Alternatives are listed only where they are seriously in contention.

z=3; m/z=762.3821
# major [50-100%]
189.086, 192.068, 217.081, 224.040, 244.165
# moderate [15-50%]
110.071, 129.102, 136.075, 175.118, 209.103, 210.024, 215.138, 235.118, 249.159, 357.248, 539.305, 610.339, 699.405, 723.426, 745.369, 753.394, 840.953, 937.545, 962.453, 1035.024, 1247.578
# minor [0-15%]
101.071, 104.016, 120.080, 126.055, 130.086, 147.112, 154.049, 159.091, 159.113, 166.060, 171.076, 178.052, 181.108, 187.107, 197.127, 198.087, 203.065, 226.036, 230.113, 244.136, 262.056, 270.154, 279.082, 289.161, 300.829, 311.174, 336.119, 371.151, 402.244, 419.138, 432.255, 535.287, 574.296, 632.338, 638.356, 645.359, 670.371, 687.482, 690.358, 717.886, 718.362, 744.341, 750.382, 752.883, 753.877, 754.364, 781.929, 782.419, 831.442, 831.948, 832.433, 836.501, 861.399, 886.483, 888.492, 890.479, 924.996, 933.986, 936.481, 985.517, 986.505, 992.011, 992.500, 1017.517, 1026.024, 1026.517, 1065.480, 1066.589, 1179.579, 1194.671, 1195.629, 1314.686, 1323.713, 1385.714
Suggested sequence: SESDSVTQQEKETLLAHLNR
How sure: 99%
Other possibilities: none found
Theoretical neutral mass: 2284.1295 Da
Precursor mass error: -2.2 ppm
Share of listed intensity explained: 34%
Observed mass: 2284.124 Da
Residues whose order the peaks leave open: S1-E2, S3-D4, T7-Q9
Peak labels:
ion	m/z
a2+	189.086
b2+	217.081
imm. H	110.071
y18++	1035.024
y5+	610.339
y14++	840.953
y1+	175.118
y4+	539.305
y6+	723.426
y8+	937.545
y16++	933.986
y3+	402.244
y12-NH3++	717.886
y15++	890.479
y18-NH3++	1026.517
y11+	1323.713
y7+	836.501
y14-H2O++	831.948
y9+	1066.589
y13-NH3++	781.929
imm. Q	101.071
y10+	1194.671
y2+	289.161
b4+	419.138
y14-NH3++	832.433
y18+++	690.358
y16-H2O++	924.996
y4++	270.154
y18-H2O++	1026.024

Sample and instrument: Enzymatic digestion was performed using trypsin. MS instrument: Q Exactive HF.